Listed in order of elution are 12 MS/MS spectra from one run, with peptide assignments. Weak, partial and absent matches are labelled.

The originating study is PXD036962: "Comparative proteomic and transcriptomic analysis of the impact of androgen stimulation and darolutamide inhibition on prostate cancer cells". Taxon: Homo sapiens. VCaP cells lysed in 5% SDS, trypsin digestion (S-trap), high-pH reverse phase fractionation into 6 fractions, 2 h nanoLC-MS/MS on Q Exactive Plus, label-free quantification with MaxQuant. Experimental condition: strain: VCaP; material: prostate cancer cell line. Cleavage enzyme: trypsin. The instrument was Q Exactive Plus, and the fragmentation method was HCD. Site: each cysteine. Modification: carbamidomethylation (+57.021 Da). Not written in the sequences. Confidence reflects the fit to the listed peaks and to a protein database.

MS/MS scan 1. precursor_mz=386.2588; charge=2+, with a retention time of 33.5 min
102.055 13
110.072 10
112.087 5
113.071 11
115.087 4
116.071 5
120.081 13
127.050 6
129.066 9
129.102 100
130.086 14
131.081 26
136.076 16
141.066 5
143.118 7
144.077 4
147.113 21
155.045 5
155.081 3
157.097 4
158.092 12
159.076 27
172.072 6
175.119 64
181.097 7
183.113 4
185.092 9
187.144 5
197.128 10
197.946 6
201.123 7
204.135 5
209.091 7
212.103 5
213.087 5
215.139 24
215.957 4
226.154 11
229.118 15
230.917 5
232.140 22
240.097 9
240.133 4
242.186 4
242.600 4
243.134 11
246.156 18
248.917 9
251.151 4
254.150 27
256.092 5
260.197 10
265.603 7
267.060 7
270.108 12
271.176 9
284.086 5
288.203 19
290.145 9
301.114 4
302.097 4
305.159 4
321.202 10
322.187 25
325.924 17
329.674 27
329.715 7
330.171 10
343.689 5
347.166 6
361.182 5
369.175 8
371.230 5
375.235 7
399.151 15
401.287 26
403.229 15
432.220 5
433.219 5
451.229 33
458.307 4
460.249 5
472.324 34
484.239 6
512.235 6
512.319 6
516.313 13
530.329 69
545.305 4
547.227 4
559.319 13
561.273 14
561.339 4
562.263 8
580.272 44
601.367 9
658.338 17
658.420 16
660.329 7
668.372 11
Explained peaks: no ion series assigned
Likeliest peptide: no peptide assigned

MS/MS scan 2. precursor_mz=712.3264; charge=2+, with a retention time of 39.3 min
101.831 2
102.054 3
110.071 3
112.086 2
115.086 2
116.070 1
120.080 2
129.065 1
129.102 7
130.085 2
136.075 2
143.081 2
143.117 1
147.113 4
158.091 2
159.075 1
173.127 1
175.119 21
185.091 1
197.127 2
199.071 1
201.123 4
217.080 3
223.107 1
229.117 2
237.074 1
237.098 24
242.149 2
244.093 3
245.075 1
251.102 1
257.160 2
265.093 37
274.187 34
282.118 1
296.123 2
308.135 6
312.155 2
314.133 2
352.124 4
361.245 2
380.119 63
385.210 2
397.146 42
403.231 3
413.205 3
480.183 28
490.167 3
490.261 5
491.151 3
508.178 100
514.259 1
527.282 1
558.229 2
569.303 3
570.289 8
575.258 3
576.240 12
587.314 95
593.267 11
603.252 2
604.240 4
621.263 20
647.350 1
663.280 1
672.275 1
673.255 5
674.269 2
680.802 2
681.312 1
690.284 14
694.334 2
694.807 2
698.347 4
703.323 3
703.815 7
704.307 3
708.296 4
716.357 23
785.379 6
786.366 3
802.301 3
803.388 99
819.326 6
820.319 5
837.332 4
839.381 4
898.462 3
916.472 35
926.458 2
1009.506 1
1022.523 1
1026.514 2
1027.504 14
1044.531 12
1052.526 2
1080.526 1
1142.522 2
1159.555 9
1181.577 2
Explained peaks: no ion series assigned
Likeliest peptide: not identified

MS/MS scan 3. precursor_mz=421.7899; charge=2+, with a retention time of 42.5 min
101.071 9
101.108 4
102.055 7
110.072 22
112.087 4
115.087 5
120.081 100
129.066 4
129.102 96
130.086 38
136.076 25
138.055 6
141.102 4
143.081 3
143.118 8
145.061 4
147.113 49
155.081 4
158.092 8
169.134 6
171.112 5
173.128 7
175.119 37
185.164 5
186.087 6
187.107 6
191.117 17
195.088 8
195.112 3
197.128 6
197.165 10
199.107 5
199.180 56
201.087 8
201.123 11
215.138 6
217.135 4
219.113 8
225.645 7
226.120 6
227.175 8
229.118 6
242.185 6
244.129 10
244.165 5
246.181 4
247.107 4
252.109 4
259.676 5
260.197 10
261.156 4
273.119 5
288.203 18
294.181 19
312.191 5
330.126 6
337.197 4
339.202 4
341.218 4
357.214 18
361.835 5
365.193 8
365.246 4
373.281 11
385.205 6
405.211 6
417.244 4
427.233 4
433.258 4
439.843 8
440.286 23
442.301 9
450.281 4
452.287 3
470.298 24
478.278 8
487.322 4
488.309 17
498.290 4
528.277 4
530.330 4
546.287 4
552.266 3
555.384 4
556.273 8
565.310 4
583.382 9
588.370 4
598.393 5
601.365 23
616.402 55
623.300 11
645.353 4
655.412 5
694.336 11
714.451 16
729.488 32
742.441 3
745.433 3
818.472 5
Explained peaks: 147.113: y_1 +K | 260.197: y_2 +L | 373.281: y_3 +I | 488.309: y_4 +D | 616.402: y_5 +K | 729.488: y_6 +I | 365.246: y_6^2 | 227.175: b_2 +II | 470.298: b_4 +KD | 583.382: b_5 +I | 129.102: y_1-18 | 130.086: y_1-17 | 242.185: y_2-18 | 598.393: y_5-18 | 452.287: b_4-18 | 199.180: a_2 | 442.301: a_4 | 555.384: a_5 | 357.214: int. IKD | 101.108: immonium K
Likeliest peptide: IIKDILK
Confidence: fairly high, 85%
Also possible: LLKDILK, very low, 10%
I/L variants: identical fragment masses.
Mods: none
Monoisotopic mass: 841.5637 Da
Stretches of unproven order: none
Apparently also in the isolation window: LGHGLLSGQYSKPPVK/4 at m/z 420.99, with 171.112: b_2 | 246.181: y_2 | 365.193: b_4 | 440.286: y_4 | 478.278: b_5 | 655.412: y_6 | 818.472: y_7

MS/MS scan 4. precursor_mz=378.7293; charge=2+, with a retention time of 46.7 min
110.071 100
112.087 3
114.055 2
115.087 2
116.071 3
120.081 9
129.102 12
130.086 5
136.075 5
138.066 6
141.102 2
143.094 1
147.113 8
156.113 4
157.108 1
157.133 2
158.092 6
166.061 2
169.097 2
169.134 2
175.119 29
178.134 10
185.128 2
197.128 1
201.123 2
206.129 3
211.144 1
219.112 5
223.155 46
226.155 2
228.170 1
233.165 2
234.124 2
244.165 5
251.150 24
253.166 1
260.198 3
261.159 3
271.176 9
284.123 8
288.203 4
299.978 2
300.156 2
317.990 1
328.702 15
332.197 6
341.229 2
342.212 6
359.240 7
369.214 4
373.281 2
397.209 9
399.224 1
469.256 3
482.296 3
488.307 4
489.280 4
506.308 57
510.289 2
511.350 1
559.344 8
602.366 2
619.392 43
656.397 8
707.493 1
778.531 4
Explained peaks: no ion series assigned
Likeliest peptide: no reliable match

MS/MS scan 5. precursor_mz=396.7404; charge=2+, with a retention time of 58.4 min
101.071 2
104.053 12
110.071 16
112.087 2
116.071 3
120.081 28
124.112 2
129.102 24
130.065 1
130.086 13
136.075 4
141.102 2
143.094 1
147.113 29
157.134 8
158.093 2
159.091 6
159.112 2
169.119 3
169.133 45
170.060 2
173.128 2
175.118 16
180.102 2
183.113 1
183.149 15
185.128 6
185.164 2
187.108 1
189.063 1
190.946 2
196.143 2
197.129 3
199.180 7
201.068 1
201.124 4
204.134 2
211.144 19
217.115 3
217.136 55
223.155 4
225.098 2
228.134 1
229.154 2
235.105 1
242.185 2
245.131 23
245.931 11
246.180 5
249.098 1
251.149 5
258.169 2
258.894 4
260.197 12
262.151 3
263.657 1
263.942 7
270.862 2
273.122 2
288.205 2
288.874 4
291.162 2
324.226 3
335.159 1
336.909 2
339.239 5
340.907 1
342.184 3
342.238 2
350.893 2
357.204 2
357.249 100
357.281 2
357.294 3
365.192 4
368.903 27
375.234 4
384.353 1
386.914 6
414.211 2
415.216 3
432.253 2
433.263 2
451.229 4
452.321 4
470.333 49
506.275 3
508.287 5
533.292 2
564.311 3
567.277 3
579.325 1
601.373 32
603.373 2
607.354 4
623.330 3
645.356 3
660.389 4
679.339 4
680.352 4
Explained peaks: no ion series assigned
Likeliest peptide: unassigned

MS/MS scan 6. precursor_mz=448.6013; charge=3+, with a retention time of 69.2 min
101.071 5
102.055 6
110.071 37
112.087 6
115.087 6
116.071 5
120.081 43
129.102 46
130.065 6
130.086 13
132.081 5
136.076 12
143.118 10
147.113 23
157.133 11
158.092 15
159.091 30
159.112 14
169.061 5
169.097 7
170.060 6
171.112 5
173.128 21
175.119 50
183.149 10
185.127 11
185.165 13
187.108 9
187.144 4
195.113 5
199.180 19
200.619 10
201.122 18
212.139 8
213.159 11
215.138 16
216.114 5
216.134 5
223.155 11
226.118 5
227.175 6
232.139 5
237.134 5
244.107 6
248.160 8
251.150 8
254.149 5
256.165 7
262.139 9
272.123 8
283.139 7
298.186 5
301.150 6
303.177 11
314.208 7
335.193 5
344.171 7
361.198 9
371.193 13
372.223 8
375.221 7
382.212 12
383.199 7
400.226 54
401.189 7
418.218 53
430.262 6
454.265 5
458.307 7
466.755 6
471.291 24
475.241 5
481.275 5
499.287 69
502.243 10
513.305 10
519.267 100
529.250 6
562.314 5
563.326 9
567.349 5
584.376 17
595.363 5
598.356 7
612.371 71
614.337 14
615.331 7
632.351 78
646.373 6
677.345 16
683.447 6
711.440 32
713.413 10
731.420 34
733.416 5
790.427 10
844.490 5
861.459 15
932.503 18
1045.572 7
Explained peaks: 175.119: y_1 +R | 361.198: y_2 +W | 418.218: y_3 +G | 519.267: y_4 +T | 632.351: y_5 +L | 731.420: y_6 +V | 301.150: b_3 +KGD | 499.287: b_5 +VV | 612.371: b_6 +I | 711.440: b_7 +V | 158.092: y_1-17 | 344.171: y_2-17 | 401.189: y_3-17 | 502.243: y_4-17 | 614.337: y_5-18 | 713.413: y_6-18 | 513.305: y_9-17^2 | 169.097: b_2-17 | 283.139: b_3-18 | 382.212: b_4-18 | 481.275: b_5-18 | 471.291: a_5 | 584.376: a_6 | 683.447: a_7 | 185.165: int. VI-28 | 187.144: int. LT-28 | 213.159: int. VI | 215.138: int. LT | 216.114: int. GW-28 | 244.107: int. GW | 272.123: int. GDV | 314.208: int. VLT | 371.193: int. GDVV | 112.087: immonium R-17 | 159.091: immonium W
Likeliest peptide: KGDVVIVLTGWR at M+1
Confidence: fairly high, 90%
Mods: none
Monoisotopic mass: 1341.7769 Da
Stretches of unproven order: K1-D3

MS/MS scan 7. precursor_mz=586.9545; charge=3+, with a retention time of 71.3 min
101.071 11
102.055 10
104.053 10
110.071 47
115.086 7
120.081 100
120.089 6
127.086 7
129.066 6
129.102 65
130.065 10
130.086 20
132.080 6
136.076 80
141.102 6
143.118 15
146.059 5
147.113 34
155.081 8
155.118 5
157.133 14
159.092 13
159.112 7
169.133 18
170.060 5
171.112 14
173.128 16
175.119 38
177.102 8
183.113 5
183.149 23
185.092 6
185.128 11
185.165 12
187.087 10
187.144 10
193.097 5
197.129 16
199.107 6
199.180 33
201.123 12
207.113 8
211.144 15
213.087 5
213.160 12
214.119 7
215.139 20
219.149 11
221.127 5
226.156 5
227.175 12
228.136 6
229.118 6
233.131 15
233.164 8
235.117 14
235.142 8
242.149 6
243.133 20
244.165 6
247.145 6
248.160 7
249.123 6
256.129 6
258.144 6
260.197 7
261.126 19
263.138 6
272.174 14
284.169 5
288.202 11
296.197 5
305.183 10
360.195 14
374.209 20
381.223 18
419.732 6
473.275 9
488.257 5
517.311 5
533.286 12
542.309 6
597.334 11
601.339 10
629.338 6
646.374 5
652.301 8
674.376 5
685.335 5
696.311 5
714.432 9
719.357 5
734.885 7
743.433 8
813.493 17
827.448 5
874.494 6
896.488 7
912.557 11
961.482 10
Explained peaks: no ion series assigned
Likeliest peptide: none found

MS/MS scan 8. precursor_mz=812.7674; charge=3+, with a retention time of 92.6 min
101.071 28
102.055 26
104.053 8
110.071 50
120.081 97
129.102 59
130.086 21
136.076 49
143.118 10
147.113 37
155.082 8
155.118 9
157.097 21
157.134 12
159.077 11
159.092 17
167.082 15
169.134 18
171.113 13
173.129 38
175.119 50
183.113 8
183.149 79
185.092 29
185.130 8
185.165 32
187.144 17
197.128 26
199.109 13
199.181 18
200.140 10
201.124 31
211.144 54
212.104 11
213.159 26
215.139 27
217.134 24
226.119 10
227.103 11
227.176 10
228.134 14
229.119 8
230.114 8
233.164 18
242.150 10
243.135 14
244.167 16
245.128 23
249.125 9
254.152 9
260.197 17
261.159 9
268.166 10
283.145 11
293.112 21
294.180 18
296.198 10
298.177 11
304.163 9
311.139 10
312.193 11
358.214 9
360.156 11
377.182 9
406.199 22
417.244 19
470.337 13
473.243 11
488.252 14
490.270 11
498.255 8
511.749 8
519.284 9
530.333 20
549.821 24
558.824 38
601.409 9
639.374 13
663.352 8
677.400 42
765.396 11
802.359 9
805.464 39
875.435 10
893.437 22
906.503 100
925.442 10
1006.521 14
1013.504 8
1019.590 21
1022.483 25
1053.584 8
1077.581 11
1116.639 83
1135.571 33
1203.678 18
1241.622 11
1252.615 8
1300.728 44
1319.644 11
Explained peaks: no ion series assigned
Likeliest peptide: unidentified

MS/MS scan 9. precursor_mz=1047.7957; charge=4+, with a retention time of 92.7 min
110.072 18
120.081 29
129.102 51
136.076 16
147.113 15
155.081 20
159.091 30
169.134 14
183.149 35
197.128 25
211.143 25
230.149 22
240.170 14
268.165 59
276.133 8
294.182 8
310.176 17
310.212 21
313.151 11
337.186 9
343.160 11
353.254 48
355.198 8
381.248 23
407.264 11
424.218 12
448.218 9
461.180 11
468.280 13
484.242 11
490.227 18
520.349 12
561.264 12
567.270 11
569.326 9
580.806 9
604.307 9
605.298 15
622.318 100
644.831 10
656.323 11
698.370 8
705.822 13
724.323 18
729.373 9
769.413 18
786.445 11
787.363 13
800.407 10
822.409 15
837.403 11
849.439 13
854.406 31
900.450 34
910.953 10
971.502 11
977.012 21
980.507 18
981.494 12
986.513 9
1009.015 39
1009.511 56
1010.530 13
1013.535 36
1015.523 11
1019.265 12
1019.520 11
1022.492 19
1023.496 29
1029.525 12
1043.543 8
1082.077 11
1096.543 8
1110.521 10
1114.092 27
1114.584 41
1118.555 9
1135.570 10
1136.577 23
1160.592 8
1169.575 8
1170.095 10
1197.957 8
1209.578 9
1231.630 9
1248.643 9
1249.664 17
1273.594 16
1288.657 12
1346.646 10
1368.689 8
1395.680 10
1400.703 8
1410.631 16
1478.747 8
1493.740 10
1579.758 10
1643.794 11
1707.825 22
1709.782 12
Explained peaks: no ion series assigned
Likeliest peptide: none found

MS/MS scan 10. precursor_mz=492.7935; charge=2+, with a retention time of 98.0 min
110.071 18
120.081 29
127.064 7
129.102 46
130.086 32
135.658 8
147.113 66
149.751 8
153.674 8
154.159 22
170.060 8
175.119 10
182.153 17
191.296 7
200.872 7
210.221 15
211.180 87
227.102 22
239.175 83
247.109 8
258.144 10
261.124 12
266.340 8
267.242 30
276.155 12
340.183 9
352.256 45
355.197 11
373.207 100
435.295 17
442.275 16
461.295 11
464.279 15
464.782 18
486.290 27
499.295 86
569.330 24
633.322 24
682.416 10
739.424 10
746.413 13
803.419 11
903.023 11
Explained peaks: 147.113: y_1 +K | 276.155: y_2 +E | 373.207: y_3 +P | 486.290: y_4 +L | 499.295: b_4 | 129.102: y_1-18 | 130.086: y_1-17 | 258.144: y_2-18 | 355.197: y_3-18
Likeliest peptide: NKQKLPEK
Confidence: low, 60%

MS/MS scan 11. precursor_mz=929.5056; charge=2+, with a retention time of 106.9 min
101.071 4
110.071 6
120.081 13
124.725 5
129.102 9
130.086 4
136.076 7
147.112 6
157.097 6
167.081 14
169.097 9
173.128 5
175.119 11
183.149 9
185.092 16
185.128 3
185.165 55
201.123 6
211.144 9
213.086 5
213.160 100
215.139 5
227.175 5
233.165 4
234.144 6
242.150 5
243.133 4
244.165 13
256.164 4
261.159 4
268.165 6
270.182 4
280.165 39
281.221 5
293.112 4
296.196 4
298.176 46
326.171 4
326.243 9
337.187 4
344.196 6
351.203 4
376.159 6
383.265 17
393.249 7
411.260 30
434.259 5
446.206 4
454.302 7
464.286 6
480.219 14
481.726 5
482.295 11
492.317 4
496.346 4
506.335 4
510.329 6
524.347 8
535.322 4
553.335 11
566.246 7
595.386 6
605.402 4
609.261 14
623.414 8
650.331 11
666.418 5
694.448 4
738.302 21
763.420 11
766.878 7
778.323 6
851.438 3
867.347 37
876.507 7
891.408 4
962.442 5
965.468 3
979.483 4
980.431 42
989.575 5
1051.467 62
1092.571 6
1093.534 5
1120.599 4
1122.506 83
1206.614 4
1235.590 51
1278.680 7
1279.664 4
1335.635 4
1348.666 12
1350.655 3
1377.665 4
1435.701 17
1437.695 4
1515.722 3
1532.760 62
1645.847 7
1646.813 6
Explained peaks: no ion series assigned
Likeliest peptide: no confident match
Part of the spectrum fits: GHWANPDLASSLQYEMLLLTDSISK/3 at m/z 930.47, with 147.112: y_1 | 234.144: y_2 | 434.259: y_4 | 566.246: b_5 | 650.331: y_6 | 763.420: y_7 | 778.323: b_7 | 876.507: y_8 | 891.408: b_8 | 962.442: b_9

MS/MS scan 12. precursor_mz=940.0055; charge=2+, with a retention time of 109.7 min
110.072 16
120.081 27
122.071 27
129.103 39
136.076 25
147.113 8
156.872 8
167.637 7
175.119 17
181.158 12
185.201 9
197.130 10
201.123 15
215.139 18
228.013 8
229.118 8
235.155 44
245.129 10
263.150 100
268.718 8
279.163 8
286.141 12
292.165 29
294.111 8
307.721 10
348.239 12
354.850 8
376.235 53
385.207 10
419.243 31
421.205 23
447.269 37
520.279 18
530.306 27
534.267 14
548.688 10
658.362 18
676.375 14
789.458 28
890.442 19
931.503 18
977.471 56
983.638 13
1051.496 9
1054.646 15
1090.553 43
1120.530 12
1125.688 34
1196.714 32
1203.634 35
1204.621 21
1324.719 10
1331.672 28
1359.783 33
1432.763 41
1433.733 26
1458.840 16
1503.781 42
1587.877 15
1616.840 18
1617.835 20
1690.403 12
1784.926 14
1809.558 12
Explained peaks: no ion series assigned
Likeliest peptide: not identified